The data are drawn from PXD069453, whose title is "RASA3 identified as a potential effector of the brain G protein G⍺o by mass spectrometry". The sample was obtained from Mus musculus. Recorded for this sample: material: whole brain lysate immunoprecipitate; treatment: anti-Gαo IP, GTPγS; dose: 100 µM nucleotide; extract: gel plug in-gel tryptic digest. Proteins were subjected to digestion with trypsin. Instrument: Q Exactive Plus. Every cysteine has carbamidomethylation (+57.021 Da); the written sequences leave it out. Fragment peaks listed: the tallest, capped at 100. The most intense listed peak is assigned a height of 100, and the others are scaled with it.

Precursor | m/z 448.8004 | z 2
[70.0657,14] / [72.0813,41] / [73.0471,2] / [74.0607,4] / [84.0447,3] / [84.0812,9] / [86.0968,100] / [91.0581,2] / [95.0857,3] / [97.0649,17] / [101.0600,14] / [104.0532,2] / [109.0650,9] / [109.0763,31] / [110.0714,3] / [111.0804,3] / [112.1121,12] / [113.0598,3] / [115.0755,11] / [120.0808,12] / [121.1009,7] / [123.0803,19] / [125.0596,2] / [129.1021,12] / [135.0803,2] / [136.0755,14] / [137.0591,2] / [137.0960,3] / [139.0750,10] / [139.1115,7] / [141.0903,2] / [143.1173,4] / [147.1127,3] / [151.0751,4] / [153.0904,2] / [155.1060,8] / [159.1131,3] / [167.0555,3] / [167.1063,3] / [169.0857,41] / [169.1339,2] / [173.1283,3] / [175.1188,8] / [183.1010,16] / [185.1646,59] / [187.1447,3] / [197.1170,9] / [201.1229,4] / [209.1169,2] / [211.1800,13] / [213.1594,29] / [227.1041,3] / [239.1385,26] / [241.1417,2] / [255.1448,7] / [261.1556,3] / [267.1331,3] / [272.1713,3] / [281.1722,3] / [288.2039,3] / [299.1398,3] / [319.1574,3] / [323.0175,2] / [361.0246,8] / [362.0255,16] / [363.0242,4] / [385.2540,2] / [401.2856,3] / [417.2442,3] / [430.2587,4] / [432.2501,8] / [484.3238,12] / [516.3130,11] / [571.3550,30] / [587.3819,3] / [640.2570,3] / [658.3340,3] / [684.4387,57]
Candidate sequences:
1) LVLSVLPR | very high
Molecular formula: C42H77N11O10 | Calculated mass: 895.5855 Da | Intensity explained: 45% | Protein match: Adenylate cyclase type 8 (Adcy8, P97490) | Residues: 371-378 | Protein's organism: Mus musculus
Fragment annotation: 175.1188 y1 +R, 272.1713 y2 +P, 385.2540 y3 +L, 484.3238 y4 +V, 571.3550 y5 +S, 684.4387 y6 +L, 213.1594 b2 +LV, 255.1448 y2-NH3, 185.1646 a2, 173.1283 int(LS-CO), 201.1229 int(LS), 70.0657 immonium P, 72.0813 immonium V, 86.0968 immonium L/I